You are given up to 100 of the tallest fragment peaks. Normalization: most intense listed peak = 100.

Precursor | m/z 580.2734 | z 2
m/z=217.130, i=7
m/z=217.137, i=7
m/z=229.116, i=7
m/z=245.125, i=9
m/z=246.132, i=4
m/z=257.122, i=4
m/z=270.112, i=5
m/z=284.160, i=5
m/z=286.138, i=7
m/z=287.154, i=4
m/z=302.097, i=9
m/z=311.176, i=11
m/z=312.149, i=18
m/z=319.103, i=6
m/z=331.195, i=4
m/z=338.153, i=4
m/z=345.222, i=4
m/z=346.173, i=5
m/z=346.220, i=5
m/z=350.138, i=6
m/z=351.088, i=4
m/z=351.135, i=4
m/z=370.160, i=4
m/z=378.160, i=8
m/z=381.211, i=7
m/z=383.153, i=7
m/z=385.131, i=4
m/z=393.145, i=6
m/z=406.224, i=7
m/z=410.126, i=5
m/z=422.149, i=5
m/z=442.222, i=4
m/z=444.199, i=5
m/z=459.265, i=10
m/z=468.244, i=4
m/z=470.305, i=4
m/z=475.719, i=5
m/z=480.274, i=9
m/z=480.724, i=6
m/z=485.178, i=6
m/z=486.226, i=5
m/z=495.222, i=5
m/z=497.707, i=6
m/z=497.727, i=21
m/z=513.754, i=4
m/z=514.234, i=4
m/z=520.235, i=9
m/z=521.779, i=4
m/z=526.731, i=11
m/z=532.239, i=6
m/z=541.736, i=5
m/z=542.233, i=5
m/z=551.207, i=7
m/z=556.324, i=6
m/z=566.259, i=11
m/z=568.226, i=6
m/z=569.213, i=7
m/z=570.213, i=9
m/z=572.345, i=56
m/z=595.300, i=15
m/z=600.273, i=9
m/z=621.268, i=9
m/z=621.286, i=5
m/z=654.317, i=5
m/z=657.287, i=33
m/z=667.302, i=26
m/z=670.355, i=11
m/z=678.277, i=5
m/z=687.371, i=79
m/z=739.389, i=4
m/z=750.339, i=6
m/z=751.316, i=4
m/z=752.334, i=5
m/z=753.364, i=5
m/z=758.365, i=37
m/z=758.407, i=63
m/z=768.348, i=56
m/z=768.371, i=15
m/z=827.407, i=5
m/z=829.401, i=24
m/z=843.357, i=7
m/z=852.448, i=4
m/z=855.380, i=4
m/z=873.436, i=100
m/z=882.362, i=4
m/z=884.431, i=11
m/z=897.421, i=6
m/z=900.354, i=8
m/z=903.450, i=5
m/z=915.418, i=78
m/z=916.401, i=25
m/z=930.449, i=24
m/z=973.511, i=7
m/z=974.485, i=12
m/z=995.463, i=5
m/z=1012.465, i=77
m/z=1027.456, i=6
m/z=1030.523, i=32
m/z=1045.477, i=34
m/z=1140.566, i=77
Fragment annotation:
mz,ion
217.137,a2
245.125,b2
319.103,TC(cam)G internal
331.195,y3-H2O
346.173,PFT internal
406.224,y4
497.727,y9-H2O 2+
566.259,y5
667.302,y6
750.339,y7-H2O
751.316,y7-NH3
768.348,y7
897.421,y8-H2O
915.418,y8
1012.465,y9
Top hit: FPFTTC(cam)GTTK
Match confidence: 99%
Modified residues: carbamidomethylation on C6
Formula: C52H78N12O16S
Theoretical neutral mass: 1158.5379 Da
Mass error: -4.9 ppm
Cleavages seen: 6 of 9
Protein match: Zona pellucida sperm-binding protein 4 (ZP4, Q9BH11)
Residues: 237-246
Likely interfering peptide: QGVDADINGLR/2 at m/z 579.29, with y3 345.222, y4 459.265, y5 572.345, y6 687.371, y7 758.407, y8 873.436

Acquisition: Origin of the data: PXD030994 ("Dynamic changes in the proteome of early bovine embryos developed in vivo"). The material is from Bos taurus. Peptides were produced with trypsin as the protease. Spectra from timsTOF Pro.